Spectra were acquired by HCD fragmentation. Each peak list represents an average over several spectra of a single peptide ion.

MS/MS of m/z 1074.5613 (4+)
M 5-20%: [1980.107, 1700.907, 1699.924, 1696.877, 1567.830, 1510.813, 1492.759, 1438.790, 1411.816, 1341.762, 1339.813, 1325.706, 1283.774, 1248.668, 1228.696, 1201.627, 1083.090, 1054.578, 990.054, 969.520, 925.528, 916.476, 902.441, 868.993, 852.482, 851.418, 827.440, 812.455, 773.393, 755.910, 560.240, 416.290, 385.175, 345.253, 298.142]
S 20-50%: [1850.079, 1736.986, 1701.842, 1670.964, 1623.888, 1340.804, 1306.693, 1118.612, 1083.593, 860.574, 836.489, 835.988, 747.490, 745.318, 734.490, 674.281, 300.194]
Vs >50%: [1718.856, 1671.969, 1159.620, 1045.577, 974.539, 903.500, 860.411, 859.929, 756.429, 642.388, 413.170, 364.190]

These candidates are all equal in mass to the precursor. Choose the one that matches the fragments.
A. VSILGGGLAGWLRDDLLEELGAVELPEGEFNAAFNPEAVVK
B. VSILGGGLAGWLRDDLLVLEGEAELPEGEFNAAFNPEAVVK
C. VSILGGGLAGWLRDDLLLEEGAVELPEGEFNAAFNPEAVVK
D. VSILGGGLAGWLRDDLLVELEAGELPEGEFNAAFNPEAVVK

Answer: C
Matched b and y ions per candidate: 24 for A, 21 for B, 27 for C and 21 for D.

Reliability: 99%
Fragment matches: 298.142 (internal PEA), 300.194 (b3), 345.253 (y3), 413.170 (internal PEGE), 416.290 (y4), 560.240 (internal PEGEF), 642.388 (y6), 674.281 (internal PEGEFN), 755.910 (b15^2), 756.429 (y7), 812.455 (b16^2), 851.418 (y16-NH3^2), 859.929 (y16^2), 868.993 (b17^2), 903.500 (y8), 916.476 (y17^2), 925.528 (b18^2), 974.539 (y9), 990.054 (b19^2), 1045.577 (y10), 1054.578 (b20^2), 1083.090 (b21^2), 1083.593 (b21^2+i), 1118.612 (b22^2), 1159.620 (y11), 1306.693 (y12), 1492.759 (y14), 1510.813 (b15), 1623.888 (b16), 1696.877 (b33^2), 1701.842 (y16-NH3), 1718.856 (y16), 1736.986 (b17), 1850.079 (b18)